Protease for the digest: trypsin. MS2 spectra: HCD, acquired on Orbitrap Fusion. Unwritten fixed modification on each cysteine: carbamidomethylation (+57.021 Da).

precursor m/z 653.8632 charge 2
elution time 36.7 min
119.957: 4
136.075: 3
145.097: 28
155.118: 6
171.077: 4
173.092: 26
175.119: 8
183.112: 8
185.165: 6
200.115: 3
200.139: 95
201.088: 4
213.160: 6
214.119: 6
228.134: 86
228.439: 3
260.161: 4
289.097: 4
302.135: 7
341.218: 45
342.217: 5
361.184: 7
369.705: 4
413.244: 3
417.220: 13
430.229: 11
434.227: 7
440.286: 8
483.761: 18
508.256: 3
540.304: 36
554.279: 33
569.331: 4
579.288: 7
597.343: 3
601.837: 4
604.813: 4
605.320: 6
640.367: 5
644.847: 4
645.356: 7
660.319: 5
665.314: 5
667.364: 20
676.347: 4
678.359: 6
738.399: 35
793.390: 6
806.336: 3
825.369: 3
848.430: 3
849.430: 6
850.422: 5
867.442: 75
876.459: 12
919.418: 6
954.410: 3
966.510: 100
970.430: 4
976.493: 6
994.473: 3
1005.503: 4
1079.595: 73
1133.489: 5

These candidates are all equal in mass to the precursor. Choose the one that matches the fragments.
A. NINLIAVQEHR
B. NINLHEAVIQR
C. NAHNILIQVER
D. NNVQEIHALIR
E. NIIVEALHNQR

Best fit: E

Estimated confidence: 0.99
Peak identities:
173.092 int. EA-CO
175.119 y(1)
185.165 int. IV-CO
200.139 a(2)
201.088 int. EA
213.160 int. IV
228.134 b(2)
341.218 b(3)
369.705 y(6)++
417.220 y(3)
434.227 y(7)++
440.286 b(4)
483.761 y(8)++
540.304 y(9)++
554.279 y(4)
569.331 b(5)
640.367 b(6)
645.356 precursor-NH3++
667.364 y(5)
738.399 y(6)
849.430 y(7)-H2O
850.422 y(7)-NH3
867.442 y(7)
966.510 y(8)
1079.595 y(9)